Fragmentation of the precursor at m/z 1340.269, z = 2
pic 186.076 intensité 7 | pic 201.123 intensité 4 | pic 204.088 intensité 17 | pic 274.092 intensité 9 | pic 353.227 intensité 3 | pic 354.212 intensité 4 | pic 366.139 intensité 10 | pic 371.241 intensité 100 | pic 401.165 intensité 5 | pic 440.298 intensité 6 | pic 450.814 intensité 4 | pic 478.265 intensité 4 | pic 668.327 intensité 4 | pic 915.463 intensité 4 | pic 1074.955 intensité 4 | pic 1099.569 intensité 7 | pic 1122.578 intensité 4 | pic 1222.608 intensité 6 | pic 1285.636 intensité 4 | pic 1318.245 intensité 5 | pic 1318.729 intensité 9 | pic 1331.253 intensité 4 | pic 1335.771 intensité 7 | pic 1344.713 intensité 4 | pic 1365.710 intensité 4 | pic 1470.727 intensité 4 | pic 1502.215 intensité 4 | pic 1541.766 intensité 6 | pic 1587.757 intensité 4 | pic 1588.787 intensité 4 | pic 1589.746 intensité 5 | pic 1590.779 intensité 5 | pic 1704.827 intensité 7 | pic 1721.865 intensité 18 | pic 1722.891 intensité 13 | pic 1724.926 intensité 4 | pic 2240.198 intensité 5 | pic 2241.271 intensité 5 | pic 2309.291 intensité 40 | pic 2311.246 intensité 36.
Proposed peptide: GLLRPSTAALLLEAQAATGFLVDPVR
How sure: 0.60
Lower-ranked matches: another sequence or form (confidence 0.40)
Precursor neutral mass: 2678.523 Da
Peaks accounted for: y3 (371.241), b23 (2309.291), b4 (440.298), y13 (1344.713), y3-17 (354.212), prec-18^2 (1331.253), y3-18 (353.227)

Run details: Organism(s): Sus scrofa domesticus. Sample details: material: decellularized heart extracellular matrix hydrogel. Proteins were digested with trypsin. For these measurements the instrument was Q Exactive HF and fragmentation was done by HCD.